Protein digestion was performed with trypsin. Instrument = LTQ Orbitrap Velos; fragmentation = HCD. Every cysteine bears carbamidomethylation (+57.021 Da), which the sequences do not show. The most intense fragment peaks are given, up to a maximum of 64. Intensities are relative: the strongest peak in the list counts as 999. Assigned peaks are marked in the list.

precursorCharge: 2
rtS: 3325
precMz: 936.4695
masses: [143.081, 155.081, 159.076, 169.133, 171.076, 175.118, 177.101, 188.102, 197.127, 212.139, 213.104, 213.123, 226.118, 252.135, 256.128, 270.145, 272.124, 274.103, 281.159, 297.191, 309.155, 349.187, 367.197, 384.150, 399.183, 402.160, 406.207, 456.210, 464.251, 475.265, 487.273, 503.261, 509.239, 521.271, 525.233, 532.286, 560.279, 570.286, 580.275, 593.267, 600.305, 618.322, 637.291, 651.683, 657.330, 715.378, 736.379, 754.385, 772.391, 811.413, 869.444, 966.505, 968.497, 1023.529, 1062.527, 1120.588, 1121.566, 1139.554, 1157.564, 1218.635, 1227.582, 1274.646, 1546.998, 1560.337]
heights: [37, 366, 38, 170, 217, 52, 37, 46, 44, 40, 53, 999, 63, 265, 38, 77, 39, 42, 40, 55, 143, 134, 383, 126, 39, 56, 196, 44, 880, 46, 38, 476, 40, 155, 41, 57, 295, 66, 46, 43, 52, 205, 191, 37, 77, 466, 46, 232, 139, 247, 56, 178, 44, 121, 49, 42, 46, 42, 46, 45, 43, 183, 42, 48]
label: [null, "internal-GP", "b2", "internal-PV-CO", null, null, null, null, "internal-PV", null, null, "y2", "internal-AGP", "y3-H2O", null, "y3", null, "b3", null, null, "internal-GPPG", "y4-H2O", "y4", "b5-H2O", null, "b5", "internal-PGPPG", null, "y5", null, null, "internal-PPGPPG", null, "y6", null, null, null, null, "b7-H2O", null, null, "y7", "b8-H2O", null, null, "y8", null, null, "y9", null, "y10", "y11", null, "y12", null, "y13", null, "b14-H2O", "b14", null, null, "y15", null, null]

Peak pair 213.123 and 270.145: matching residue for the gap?
The step is 57.022; glycine (G) has residue mass 57.021 and matches it.

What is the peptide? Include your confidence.
TGDAGPVGPPGPPGPPGPPGPP, 99%

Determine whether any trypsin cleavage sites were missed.
Missed sites: 0.

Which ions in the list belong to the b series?
b2, b3, b5 and b14.

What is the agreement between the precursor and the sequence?
theoretical_mz=936.4680; error=+1.6 ppm.